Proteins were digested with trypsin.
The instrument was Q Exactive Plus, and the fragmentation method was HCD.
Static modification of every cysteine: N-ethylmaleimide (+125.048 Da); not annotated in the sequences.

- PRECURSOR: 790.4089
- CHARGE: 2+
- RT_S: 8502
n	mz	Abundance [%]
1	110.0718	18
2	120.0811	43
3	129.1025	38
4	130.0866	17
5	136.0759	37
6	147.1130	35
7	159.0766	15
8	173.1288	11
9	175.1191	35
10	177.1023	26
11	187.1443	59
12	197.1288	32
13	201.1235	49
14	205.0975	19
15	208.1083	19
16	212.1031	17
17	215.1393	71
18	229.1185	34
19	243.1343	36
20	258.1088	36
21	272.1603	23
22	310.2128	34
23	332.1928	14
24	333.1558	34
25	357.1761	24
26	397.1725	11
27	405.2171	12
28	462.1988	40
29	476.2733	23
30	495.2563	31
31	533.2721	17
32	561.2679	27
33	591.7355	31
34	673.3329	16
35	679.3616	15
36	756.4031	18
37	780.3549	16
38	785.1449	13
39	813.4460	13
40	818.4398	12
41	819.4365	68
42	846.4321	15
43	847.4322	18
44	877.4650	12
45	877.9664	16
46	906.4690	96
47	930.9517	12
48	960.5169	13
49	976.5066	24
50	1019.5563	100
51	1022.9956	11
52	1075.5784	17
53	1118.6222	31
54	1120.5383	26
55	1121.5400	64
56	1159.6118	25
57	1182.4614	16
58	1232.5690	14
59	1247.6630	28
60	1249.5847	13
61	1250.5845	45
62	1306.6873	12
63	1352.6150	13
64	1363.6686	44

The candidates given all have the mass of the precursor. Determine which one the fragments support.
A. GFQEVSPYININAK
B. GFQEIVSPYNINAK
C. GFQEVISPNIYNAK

The peptide is GFQEVISPNIYNAK (C). Matched b and y ions by option: 9 for A, 9 for B and 12 for C.

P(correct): 99%
Peak identities:
147.1130: y1 +K
332.1928: y3 +NA
495.2563: y4 +Y
819.4365: y7 +PNI
906.4690: y8 +S
1019.5563: y9 +I
1118.6222: y10 +V
1247.6630: y11 +E
205.0975: b2 +GF
333.1558: b3 +Q
462.1988: b4 +E
561.2679: b5 +V
129.1025: y1-H2O
130.0866: y1-NH3
201.1235: y2-NH3
679.3616: y12-H2O^2
177.1023: a2
533.2721: a5
357.1761: QEV internal
673.3329: PNIYNA internal
120.0811: Imm-F
136.0759: Imm-Y